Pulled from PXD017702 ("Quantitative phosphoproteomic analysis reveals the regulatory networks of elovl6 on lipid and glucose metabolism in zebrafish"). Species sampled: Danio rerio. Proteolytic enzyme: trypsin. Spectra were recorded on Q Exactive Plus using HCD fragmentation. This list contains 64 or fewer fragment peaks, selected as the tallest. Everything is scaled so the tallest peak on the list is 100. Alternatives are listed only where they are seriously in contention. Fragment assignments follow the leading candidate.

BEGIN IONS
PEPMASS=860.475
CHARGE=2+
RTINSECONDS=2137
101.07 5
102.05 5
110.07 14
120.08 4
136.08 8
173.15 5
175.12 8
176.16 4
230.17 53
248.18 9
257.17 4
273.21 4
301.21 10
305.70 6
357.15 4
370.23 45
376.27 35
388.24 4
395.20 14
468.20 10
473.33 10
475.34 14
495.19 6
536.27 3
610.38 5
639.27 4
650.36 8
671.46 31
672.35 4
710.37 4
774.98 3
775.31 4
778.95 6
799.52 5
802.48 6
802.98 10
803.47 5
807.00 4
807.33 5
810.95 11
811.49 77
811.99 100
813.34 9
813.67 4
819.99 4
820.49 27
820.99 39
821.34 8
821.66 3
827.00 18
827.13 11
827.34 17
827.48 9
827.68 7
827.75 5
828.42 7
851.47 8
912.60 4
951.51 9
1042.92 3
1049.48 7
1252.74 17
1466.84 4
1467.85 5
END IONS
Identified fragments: [(376.27, "y1 +K(tmt)"), (475.34, "y2 +V"), (671.46, "y4 +PV"), (799.52, "y5 +Q"), (912.60, "y6 +L"), (1252.74, "y9 +PNE"), (710.37, "y10^2 +S(ph)"), (301.21, "b1 +(tmt)-A"), (468.20, "b2 +S(ph)"), (1049.48, "b7"), (370.23, "b2-H3PO4"), (951.51, "b7-H3PO4"), (273.21, "a1"), (811.49, "p-H3PO4^2"), (851.47, "p-H2O^2"), (101.07, "imm(Q)"), (102.05, "imm(E)"), (230.17, "tag ion"), (811.99, "p-H3PO4^2 iso1")]
Candidate: (tmt)-AS(ph)PNELQPVVK(tmt)
Match confidence: 0.99
Not ruled out: nothing close
Elemental formula: C68[13C]8H129N16[15N]2O24P | Matched intensity: 55% | Bond coverage: 7 of 10 | From protein: Translation initiation factor eIF2B subunit delta (eif2b4, A0A8M2B7A1) | Protein positions: 149-159 | Residues whose order the peaks leave open: P3-E5, P8-V9